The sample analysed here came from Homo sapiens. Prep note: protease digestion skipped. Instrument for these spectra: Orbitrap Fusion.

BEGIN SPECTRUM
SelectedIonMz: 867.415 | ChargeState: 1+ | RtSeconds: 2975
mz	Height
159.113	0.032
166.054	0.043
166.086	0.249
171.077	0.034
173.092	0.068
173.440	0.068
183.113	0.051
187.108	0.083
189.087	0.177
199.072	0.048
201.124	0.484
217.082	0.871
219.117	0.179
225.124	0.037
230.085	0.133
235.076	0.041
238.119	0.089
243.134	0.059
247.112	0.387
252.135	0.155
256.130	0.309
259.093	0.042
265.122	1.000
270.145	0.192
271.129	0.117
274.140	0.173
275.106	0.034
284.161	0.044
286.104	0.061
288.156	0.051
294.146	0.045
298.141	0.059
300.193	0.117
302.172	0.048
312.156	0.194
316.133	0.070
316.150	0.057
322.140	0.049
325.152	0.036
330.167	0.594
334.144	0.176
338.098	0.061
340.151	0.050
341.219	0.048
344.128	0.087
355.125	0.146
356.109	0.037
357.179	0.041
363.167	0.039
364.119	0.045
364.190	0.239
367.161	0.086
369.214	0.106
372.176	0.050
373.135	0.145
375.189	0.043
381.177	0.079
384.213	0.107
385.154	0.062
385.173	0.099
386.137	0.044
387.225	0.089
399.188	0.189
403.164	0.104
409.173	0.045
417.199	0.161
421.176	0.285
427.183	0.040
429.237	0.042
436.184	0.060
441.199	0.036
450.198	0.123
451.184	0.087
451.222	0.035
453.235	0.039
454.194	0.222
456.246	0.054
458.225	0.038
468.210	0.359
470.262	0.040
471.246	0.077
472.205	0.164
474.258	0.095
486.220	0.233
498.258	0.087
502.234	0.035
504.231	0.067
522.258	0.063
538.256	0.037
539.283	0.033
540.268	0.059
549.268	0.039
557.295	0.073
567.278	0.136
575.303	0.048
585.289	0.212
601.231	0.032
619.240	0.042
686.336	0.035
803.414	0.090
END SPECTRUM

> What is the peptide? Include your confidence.
#1 SEISSVM(+15.99)V [0.99]

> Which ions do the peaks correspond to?
189.087 [a2], 201.124 [y2-CH4SO], 217.082 [b2], 247.112 [y2-H2O], 256.130 [SSV-H2O internal], 265.122 [y2], 270.145 [ISS-H2O internal], 274.140 [SSV internal], 288.156 [ISS internal], 300.193 [y3-CH4SO], 302.172 [a3], 316.133 [SVM(+15.99)-H2O internal], 330.167 [b3], 334.144 [SVM(+15.99) internal], 364.190 [y3], 387.225 [y4-CH4SO], 399.188 [b4-H2O], 417.199 [b4], 421.176 [SSVM(+15.99) internal], 451.222 [y4], 474.258 [y5-CH4SO], 486.220 [b5-H2O], 504.231 [b5], 538.256 [y5], 585.289 [b6-H2O], 686.336 [b7-CH4SO], 803.414 [precursor-CH4SO]

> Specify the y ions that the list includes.
y2, y3, y4 and y5.

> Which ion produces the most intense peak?
Ion y2 is the peak at m/z 265.122: the last 2 residues (MV), charge 1+.

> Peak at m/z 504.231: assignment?
The peak at m/z 504.231 belongs to b5, i.e. the first 5 residues (SEISS), charge 1+.

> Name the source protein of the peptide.
Serine/threonine-protein phosphatase 4 regulatory subunit 2 (PPP4R2, Q9NY27), residues 266 to 273.